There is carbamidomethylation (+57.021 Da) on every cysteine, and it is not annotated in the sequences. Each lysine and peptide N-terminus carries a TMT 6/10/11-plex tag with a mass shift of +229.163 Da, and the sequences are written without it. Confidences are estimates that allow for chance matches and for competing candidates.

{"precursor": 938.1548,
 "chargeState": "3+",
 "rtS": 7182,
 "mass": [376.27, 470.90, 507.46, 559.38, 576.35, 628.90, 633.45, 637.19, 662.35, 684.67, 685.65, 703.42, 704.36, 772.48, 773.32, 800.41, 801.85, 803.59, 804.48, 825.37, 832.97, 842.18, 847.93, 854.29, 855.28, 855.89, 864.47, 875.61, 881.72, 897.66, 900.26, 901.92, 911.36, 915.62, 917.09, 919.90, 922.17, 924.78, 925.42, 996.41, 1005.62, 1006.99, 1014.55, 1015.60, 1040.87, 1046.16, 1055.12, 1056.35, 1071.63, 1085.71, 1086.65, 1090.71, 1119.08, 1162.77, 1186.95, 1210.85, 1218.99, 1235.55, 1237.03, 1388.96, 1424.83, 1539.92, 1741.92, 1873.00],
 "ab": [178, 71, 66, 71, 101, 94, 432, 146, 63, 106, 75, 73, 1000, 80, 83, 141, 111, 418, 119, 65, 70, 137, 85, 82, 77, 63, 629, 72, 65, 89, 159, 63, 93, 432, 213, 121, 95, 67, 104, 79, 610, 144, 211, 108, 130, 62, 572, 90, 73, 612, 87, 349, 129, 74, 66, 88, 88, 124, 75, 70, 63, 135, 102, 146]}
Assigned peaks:
376.27  y(1) +K
576.35  y(3) +AE
633.45  y(4) +G
704.36  y(5) +A
803.59  y(6) +V
470.90  y(7) 2+ +H
1071.63  y(8) +M
864.47  y(14) 2+
900.26  y(15) 2+ +A
1006.99  y(17) 2+ +DV
1235.55  y(22) 2+
800.41  b(6)
915.62  b(7) +D
1014.55  b(8) +V
1085.71  b(9) +A
1424.83  b(12) +PEI
1539.92  b(13) +D
1741.92  b(15) +SD
1873.00  b(16) +M
1005.62  b(17) 2+ +H
1055.12  b(18) 2+ +V
1090.71  b(19) 2+ +A
1119.08  b(20) 2+ +G
1218.99  b(22) 2+ +AE
897.66  b(7)-H2O
1046.16  b(18)-H2O 2+
772.48  a(6)
804.48  y(6) 13C
1015.60  b(8) 13C
1086.65  b(9) 13C
Possible sequences:
- LSEAGLDVAPEIDSDMHVAGAEK [0.99]
Modified residues: only the fixed ones
Chemical formula: C115[13C]8H200N28[15N]2O42S
Monoisotopic mass: 2811.4366 Da
Error: +2.1 ppm
Matched intensity: 71%
Cleavages seen: 14 of 22
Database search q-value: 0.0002
Protein's organism: Paratrimastix pyriformis
Residues whose order the peaks leave open: S2-L6, P10-I12, S14-D15, A21-E22

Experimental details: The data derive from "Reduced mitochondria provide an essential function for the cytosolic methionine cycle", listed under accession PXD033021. Taxon: Paratrimastix pyriformis. Recorded for this sample: material: cells; tmt channels: differential centrifugation subcellular fractions (LOPIT). The digesting enzyme was trypsin. Precursors were fragmented using CID; instrument: Orbitrap Fusion. Fragment m/z values are accurate only to about 0.5.